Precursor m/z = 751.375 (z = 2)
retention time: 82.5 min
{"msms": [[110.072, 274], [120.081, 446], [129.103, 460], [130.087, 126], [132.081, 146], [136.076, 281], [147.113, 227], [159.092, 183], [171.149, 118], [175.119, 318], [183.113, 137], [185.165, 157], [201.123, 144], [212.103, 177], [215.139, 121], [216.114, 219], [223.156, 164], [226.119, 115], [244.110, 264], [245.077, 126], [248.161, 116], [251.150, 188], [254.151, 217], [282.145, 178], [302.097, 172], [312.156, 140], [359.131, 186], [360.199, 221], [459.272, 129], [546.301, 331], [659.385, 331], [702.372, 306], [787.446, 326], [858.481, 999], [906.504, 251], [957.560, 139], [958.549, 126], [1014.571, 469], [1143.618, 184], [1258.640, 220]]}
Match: GWDEGVAQLSVGQR
Certainty: 99%
Mods: none
Calculated mass: 1500.7321 Da
Share of listed intensity explained: 54%
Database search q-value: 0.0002
Observed mass: 1500.735 Da
Fragment annotation: y1 175.119, y3 360.199, y4 459.272, y5 546.301, y6 659.385, y7 787.446, y8 858.481, y9 957.560, y10 1014.571, y11 1143.618, y12 1258.640, b2 244.110, b3 359.131, a2 216.114, internal LS-H2O 183.113, internal LS 201.123, internal DE 245.077, internal DEG 302.097, Imm-W 159.092

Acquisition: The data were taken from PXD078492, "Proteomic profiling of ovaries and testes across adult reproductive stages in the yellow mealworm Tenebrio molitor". The sample comes from Tenebrio molitor. Sample details: material: ovary; time: 1 days post-eclosion. Proteolysis was carried out with trypsin. Instrument: Q Exactive HF; fragmentation: HCD.